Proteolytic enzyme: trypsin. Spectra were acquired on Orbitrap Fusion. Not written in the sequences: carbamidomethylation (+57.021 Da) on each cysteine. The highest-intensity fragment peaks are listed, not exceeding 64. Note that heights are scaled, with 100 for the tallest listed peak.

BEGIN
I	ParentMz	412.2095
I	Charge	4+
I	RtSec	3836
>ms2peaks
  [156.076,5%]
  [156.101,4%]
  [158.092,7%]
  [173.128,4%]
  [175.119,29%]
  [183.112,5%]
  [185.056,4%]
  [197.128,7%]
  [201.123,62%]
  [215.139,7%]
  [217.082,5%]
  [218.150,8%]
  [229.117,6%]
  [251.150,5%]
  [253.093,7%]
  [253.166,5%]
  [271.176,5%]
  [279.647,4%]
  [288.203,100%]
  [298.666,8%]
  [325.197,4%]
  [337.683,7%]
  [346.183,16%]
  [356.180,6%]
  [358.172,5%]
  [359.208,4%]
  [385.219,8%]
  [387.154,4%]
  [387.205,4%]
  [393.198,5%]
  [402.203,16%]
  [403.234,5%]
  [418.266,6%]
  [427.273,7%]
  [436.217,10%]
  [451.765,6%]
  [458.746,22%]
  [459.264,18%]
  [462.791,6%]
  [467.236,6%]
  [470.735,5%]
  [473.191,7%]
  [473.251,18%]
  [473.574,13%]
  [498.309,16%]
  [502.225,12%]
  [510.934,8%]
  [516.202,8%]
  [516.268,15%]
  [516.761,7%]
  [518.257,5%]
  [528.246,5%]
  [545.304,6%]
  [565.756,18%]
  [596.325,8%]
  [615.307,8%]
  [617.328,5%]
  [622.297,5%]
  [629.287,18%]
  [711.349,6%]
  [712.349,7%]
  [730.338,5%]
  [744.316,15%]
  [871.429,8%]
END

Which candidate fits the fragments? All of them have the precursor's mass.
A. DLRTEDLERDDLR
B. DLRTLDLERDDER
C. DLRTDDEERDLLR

Option A: DLRTEDLERDDLR.

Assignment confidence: 0.99
Annotated peaks: 158.092 = y1-NH3, 175.119 = y1, 201.123 = a2, 229.117 = b2, 271.176 = y2-NH3, 288.203 = y2, 337.683 = y5²⁺, 385.219 = b3, 393.198 = y6-H2O²⁺, 402.203 = y6²⁺, 403.234 = y3, 458.746 = y7²⁺, 502.225 = int(RTED), 510.934 = y12³⁺, 516.202 = int(ERDD), 518.257 = y4, 615.307 = b5, 622.297 = b10²⁺, 730.338 = b6